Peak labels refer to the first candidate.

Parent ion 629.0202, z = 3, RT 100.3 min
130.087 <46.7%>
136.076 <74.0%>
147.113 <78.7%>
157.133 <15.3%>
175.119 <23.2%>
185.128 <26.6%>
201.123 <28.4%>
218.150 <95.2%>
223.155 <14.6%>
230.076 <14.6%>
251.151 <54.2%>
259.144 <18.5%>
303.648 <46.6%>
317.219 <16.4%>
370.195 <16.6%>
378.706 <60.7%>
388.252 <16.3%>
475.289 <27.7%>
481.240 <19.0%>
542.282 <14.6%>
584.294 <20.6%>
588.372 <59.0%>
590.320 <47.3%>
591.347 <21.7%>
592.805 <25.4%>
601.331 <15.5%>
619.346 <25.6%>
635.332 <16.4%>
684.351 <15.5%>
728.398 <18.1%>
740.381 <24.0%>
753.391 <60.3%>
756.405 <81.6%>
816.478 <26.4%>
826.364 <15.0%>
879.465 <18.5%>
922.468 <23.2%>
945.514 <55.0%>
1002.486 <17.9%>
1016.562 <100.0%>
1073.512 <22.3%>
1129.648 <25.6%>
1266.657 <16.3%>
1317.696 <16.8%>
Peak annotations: 147.11 y1+, 218.15 y2+, 317.22 y3+, 388.25 y4+, 475.29 y5+, 588.37 y6+, 816.48 y8+, 1016.56 y10+, 1129.65 y11+, 619.35 b5+, 756.41 b6+, 378.71 b6++, 592.81 b10++, 130.09 y1-NH3+, 201.12 y2-NH3+, 259.14 b2-NH3+, 601.33 b5-H2O+, 370.20 b6-NH3++, 584.29 b10-NH3++, 591.35 a5+, 157.13 internal LA-CO, 185.13 internal LA, 223.16 internal LH-CO, 251.15 internal LH, 481.24 internal TELH
Likeliest peptide: KFTELHLAEDILSAVAK (confidence 99%)
PTMs: none
Calculated mass: 1884.0357 Da
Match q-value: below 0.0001
Observed mass: 1884.039 Da
Stretches of unproven order: K1-L5, A8-E9

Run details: The sample comes from Streptococcus mutans serotype C. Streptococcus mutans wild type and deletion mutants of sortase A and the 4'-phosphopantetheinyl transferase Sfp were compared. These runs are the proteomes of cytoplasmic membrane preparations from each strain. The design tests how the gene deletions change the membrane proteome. Sample details: material: cytoplasmic membrane; medium: Terleckyj defined medium; genotype: srtA deletion. enzyme=trypsin. The experiment used Q Exactive HF as its mass spectrometer.